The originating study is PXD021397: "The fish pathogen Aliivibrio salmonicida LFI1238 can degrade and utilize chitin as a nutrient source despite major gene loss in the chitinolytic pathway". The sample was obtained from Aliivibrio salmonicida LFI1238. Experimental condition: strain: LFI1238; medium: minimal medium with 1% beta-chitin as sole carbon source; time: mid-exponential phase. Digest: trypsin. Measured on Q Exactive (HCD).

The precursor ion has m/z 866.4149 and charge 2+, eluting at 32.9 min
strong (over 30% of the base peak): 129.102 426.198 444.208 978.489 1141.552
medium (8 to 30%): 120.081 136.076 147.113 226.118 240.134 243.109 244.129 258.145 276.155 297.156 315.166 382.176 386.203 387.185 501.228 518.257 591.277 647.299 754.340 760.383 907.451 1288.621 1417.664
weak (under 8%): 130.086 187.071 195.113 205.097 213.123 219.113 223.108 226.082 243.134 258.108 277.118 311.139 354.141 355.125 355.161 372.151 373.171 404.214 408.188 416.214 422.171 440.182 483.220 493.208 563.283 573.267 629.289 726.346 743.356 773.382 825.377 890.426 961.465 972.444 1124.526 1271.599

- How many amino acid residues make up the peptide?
  Its length is 14 residues.

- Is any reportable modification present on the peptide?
  No reportable modification.

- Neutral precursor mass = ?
  The value is 1730.815 Da, the product of (m/z − 1.00728) and 2.

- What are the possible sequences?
  ADKEFYAFLENQEK
How sure: confident

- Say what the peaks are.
  129.10: y1-18 | 444.21: b4 | 978.49: y8 | 1141.55: y9 | 426.20: b4-18 | 907.45: y7 | 518.26: y4 | 1288.62: y10 | 760.38: y6 | 647.30: y5 | 258.15: y2-18 | 297.16: b3-18 | 315.17: b3 | 591.28: b5 | 244.13: DK internal | 1417.66: y11 | 120.08: immonium F | 136.08: immonium Y | 243.11: NQ internal | 387.19: y3-17 | 147.11: y1 | 501.23: y4-17 | 754.34: b6 | 276.16: y2 | 386.20: y3-18 | 382.18: FYA internal | 130.09: y1-17 | 355.16: DKE-18 internal | 563.28: a5 | 825.38: b7 | 372.15: ENQ internal | 629.29: y5-18 | 404.21: y3 | 277.12: EF internal | 773.38: y12^2 | 573.27: b5-18 | 373.17: DKE internal | 187.07: b2 | 726.35: a6 | 243.13: LE internal | 354.14: ENQ-18 internal | 422.17: EFY-18 internal | 311.14: FY internal | 258.11: QE internal | 972.44: b8 | 440.18: EFY internal | 961.47: y8-17 | 890.43: y7-17 | 1124.53: y9-17 | 219.11: AF internal | 416.21: a4 | 1271.60: y10-17 | 743.36: y6-17